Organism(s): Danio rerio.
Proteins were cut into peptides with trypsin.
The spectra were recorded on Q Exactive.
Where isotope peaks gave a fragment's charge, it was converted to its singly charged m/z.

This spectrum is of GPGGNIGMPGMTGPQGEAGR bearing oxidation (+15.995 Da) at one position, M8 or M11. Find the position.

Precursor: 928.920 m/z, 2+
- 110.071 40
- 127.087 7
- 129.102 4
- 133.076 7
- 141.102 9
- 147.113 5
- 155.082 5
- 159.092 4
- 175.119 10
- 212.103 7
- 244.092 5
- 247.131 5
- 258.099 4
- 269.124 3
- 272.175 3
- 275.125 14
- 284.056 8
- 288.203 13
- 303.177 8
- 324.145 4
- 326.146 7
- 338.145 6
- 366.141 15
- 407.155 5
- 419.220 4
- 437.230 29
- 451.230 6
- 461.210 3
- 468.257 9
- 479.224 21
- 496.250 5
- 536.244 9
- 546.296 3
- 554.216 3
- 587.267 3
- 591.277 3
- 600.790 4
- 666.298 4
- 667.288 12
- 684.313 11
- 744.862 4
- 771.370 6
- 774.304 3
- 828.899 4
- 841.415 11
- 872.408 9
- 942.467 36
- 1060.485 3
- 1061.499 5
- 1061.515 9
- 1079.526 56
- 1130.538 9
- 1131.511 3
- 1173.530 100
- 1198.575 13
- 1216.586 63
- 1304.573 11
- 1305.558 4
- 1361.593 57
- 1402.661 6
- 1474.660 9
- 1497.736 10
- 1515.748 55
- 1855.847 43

Supporting ion data: y12^2 at 587.267, b8 at 684.313 and y12 at 1173.530. Fit: M11, not M8. The site is M11, that is, GPGGNIGMPGM[+15.9949]TGPQGEAGR.

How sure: secure
Annotation: 175.119 = y1, 303.177 = y3, 771.370 = y8, 1173.530 = y12, 587.267 = y12^2, 1304.573 = y13, 1361.593 = y14, 1474.660 = y15, 155.082 = b2, 212.103 = b3, 269.124 = b4, 496.250 = b6, 684.313 = b8, 366.141 = b5-NH3, 479.224 = b6-NH3, 536.244 = b7-NH3, 666.298 = b8-H2O, 667.288 = b8-NH3, 127.087 = a2, 468.257 = a6, 326.146 = PGGN internal